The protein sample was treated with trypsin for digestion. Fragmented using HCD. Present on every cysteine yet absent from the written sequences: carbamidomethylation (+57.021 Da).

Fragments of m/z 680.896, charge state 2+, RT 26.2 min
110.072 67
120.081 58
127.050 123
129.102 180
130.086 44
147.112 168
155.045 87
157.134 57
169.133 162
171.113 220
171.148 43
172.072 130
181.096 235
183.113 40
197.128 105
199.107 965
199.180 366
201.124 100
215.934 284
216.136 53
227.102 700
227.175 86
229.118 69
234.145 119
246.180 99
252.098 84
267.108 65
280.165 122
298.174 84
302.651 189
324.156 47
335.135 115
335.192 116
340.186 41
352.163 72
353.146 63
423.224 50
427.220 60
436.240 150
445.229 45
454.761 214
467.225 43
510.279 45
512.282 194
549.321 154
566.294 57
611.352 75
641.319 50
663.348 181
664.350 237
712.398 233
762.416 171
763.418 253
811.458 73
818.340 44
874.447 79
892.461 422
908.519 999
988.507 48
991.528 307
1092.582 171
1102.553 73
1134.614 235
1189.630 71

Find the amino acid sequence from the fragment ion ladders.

Precursor m/z 680.896 at 2+ works out to 1359.777 Da neutral mass.

y ladder (C-terminus first), start = water + proton (19.018):
y1 147.112: +128.094 = K
y2 246.180: +99.068 = V
y4 512.282: +266.102 = perhaps E + H (order unknown)
y5 611.352: +99.070 = V
y6 712.398: +101.046 = T
y7 811.458: +99.060 = V
y8 908.519: +97.061 = P
y10 1134.614: +226.095 = perhaps E + P (order unknown)
The whole peptide (MH+) lies 226.17 above the last y ion, matching tentatively L/I + L/I

Putting the steps together: [226.17 Da][226.095 Da]PVTV[266.102 Da]VK. This is not a full sequence.

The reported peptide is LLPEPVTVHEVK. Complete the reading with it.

226.17: LL, 226.168 by calculation
226.095: PE, 226.095 by calculation
266.102: HE, 266.102 by calculation
Whole peptide: calculated 1359.776 Da, measured 1359.777.

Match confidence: 0.99
Peak annotations:
147.112: y1 +K
246.180: y2 +V
512.282: y4 +HE
611.352: y5 +V
712.398: y6 +T
811.458: y7 +V
908.519: y8 +P
454.761: y8++
1134.614: y10 +PE
227.175: b2 +LL
129.102: y1-H2O
130.086: y1-NH3
510.279: y9-H2O++
199.180: a2
280.165: PVT-H2O internal
298.174: PVT internal
324.156: PEP internal
340.186: LPE internal
423.224: PEPV internal
427.220: EPVT internal
467.225: TVHE internal
663.348: PVTVHE internal
110.072: imm. H
Likely interfering peptide: GNPTVEVDLTTSK [z=2] - b2 172.072, y2 234.145, y3 335.192, y4 436.240, y5 549.321, y6 664.350, y7 763.418, y8 892.461, y9 991.528, y10 1092.582, y11 1189.630